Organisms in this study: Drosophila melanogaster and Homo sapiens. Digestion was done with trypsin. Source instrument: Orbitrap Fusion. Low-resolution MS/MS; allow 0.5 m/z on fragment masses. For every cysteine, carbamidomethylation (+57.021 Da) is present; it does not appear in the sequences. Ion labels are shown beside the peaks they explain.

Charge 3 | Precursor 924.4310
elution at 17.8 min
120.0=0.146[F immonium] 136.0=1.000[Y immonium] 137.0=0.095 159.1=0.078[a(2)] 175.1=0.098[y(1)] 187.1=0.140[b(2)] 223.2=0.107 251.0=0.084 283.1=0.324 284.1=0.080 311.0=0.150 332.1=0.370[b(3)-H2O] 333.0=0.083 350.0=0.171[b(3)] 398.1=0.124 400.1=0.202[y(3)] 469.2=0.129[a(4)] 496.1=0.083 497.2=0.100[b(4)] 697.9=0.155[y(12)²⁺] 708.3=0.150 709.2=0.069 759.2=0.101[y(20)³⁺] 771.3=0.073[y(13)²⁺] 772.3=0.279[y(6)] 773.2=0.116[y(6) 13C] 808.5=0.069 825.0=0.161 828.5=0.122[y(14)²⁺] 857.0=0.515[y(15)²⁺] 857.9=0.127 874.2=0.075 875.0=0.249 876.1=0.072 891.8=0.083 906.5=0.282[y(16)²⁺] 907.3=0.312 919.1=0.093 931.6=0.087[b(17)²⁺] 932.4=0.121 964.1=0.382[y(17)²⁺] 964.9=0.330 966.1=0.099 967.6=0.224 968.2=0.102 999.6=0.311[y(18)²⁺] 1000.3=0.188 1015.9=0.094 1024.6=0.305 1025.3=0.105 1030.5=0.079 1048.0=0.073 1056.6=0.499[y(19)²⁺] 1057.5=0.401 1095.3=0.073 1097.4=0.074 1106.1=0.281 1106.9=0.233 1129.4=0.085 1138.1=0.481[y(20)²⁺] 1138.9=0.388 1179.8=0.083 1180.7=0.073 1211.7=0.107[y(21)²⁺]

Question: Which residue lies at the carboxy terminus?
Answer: Arginine, i.e. R.

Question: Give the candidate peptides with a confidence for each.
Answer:
1. VSYFYNADVGNFHYGAGHPM[Oxidation]KPQR, probability 0.99

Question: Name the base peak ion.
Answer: Peak at m/z 136.0, assigned Y immonium: the immonium ion of tyrosine.

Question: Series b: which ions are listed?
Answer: b2, b3, b4 and b17.

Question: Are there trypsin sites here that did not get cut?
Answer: There are none.

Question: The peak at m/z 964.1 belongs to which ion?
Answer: m/z: 964.1 | Ion: y(17)²⁺ | Description: the last 17 residues (DVGNFHYGAGHPMKPQR), charge 2+